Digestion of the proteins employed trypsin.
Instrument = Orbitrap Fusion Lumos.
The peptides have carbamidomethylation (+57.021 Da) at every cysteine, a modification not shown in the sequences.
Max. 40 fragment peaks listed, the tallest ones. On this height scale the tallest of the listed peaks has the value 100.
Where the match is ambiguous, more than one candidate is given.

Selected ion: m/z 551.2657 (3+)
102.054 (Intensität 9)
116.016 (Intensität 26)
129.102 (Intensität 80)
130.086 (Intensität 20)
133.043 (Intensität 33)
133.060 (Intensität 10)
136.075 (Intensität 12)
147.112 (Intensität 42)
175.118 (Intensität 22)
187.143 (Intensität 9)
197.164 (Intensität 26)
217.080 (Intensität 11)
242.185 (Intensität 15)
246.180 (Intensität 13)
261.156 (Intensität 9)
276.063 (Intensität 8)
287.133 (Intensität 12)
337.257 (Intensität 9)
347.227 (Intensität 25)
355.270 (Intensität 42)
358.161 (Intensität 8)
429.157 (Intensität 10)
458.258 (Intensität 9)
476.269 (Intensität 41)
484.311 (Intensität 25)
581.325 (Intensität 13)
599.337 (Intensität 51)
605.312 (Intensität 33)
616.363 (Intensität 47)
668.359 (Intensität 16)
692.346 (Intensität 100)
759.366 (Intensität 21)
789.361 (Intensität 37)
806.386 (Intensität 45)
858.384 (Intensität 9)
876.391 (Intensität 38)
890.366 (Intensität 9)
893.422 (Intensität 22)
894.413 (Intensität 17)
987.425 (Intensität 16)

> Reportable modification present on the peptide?
No, none.

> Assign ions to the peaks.
147.112 y1
246.180 y2
347.227 y3
476.269 y4
605.312 y5
692.346 y6
806.386 y7
893.422 y8
242.185 b2
355.270 b3
484.311 b4
599.337 b5
759.366 b6
129.102 y1-H2O
130.086 y1-NH3
458.258 y4-H2O
789.361 y7-NH3
876.391 y8-NH3
337.257 b3-H2O
581.325 b5-H2O
217.080 int. SE
276.063 int. DC
358.161 int. IED
102.054 Imm-E
133.043 Imm-C(cam)

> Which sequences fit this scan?
1) KIIEDCSNSEETVK | high, 99%

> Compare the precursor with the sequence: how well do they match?
Compared with the calculated m/z (551.2663), the error amounts to -1.1 ppm.

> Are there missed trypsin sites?
1, on the C-terminal side of K1.